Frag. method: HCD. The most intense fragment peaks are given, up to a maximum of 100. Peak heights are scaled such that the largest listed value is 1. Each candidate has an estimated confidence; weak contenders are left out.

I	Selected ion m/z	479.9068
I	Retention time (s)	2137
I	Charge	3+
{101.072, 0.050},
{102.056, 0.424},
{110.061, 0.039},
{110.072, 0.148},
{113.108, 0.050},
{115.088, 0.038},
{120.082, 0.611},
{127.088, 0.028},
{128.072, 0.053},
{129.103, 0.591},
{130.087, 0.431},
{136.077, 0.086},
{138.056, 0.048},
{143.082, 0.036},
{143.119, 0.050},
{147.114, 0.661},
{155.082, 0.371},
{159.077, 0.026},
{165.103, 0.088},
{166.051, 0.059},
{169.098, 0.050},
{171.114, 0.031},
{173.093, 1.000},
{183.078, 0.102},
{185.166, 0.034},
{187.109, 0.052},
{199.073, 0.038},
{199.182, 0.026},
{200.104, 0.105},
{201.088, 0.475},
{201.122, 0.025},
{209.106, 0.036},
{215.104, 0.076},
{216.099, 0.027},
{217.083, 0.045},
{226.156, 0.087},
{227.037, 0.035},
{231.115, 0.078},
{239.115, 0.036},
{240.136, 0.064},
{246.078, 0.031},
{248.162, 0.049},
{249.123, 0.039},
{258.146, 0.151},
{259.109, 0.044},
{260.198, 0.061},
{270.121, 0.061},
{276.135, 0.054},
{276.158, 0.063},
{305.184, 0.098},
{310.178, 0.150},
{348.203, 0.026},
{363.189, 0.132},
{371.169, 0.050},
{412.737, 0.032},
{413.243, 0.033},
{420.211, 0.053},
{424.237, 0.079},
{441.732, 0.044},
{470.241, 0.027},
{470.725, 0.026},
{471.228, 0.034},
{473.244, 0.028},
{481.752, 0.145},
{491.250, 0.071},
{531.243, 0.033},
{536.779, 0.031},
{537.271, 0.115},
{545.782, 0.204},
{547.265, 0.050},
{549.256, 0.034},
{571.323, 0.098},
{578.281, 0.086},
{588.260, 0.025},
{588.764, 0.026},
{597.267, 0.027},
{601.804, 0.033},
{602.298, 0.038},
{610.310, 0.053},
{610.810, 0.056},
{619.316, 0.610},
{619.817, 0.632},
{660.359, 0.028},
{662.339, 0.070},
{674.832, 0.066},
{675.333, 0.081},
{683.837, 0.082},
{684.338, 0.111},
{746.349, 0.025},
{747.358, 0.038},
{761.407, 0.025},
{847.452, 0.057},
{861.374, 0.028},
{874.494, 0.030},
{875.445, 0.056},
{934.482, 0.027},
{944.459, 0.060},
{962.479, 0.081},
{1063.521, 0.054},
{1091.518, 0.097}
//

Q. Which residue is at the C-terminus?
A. Lysine (K)

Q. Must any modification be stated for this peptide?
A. No, none to report.

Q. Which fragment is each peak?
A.
147.114  y1 +K
276.158  y2 +E
363.189  y3 +S
491.250  y5 +GA
578.281  y6 +S
424.237  y8²⁺ +RI
481.752  y9²⁺ +D
545.782  y10²⁺ +Q
619.316  y11²⁺ +F
683.837  y12²⁺ +E
201.088  b2 +AE
129.103  y1-H2O
130.087  y1-NH3
258.146  y2-H2O
209.106  y4-NH3²⁺
536.779  y10-H2O²⁺
537.271  y10-NH3²⁺
610.310  y11-H2O²⁺
674.832  y12-H2O²⁺
183.078  b2-H2O
173.093  a2
159.077  internal AS
199.073  internal SE-H2O
201.122  internal IS
216.099  internal SGA
217.083  internal SE
276.135  internal FQ
547.265  internal FQDR
101.072  Q immonium
102.056  E immonium
120.082  F immonium
610.810  y11-H2O²⁺ 13C
619.817  y11²⁺ 13C
675.333  y12-H2O²⁺ 13C
684.338  y12²⁺ 13C

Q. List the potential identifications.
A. AEFQDRISGASEK
Match confidence: confident, 99%

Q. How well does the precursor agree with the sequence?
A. The calculated m/z comes out at 479.9038, for an error of +6.3 ppm.